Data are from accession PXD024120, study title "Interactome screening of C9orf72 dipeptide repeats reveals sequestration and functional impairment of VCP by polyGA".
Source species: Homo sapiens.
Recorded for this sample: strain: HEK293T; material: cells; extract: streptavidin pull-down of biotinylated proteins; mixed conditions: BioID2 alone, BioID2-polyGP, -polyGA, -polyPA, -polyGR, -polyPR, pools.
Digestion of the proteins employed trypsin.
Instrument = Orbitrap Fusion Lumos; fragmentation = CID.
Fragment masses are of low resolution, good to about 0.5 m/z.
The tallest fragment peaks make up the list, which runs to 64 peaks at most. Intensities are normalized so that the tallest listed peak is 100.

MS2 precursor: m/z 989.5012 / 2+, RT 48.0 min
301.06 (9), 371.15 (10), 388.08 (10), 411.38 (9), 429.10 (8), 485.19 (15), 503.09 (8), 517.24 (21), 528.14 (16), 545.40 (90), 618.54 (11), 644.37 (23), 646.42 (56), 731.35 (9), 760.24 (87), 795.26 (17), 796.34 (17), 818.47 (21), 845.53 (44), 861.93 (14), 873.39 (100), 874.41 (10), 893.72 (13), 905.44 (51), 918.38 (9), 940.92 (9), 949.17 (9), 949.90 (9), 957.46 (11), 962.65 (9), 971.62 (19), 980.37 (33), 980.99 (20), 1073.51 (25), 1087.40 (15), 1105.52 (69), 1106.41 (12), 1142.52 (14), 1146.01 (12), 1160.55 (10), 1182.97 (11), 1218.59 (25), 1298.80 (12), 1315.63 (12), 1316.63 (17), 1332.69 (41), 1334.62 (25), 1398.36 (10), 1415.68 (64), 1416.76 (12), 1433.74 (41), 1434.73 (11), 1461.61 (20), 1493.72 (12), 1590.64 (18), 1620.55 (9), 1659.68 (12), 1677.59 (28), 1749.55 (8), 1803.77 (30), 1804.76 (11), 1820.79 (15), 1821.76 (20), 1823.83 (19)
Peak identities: b1 = 301.06, b2 = 388.08, b3 = 517.24, y5-NH3 = 528.14, y5 = 545.40, y6 = 644.37, b4 = 646.42, y7 = 731.35, b5 = 760.24, y8 = 818.47, a6 = 845.53, b6 = 873.39, b6 iso1 = 874.41, y9 = 905.44, prec-H2O²⁺ = 980.37, b8 = 1073.51, y11-H2O = 1087.40, y11 = 1105.52, y11 iso1 = 1106.41, b9-H2O = 1142.52, b9 = 1160.55, y12 = 1218.59, y13-NH3 = 1315.63, b11-H2O = 1316.63, y13 = 1332.69, b11 = 1334.62, b12-H2O = 1415.68, b12-H2O iso1 = 1416.76, b12 = 1433.74, b12 iso1 = 1434.73, y14 = 1461.61, y15 = 1590.64, y16-H2O = 1659.68, y16 = 1677.59, b16 = 1803.77, b16 iso1 = 1804.76
Peptide call: [TMT6plex]-ASEENLLSSSSVPSADR (99%)
Modified residues: a TMT 6/10/11-plex tag on the N-terminus
Elemental formula: C78[13C]4H137N22[15N]O33
Monoisotopic mass: 1976.9854 Da
Mass error: +1.3 ppm
Bonds covered: 12 of 16
Neutral mass: 1976.988 Da